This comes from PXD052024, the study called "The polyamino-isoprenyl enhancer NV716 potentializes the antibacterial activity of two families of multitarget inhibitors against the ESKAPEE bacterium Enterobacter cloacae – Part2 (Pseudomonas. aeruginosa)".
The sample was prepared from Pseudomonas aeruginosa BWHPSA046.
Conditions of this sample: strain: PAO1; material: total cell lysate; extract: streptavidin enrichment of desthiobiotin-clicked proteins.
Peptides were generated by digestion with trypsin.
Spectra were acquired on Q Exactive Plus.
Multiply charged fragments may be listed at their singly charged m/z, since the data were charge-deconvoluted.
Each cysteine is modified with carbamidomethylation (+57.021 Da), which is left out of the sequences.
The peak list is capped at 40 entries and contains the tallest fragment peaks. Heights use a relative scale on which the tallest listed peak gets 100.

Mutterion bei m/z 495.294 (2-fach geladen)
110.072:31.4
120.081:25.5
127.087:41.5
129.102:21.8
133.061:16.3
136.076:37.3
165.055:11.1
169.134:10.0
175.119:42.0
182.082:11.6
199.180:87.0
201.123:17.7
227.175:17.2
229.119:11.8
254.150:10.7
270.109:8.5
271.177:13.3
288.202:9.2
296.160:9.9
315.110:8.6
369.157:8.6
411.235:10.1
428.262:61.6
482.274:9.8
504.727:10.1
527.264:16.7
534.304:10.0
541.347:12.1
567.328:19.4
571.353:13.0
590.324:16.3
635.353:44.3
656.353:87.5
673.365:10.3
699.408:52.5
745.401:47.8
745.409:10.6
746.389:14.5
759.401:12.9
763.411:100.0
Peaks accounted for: y1+ 175.119, a2+ 199.180, b2+ 227.175, y2-NH3+ 271.177, y2+ 288.202, y4+ 534.304, y5-CH4SO+ 571.353, y5+ 635.353, y6-CH4SO+ 699.408, y6-H2O+ 745.401, y6-NH3+ 746.389, y6+ 763.411
Candidate: LIQTVM(ox)LR
Confidence: almost certain
Elemental formula: C43H80N12O12S | Explained intensity: 45% | Cleavages seen: 5 of 7 | Neutral mass: 988.573 Da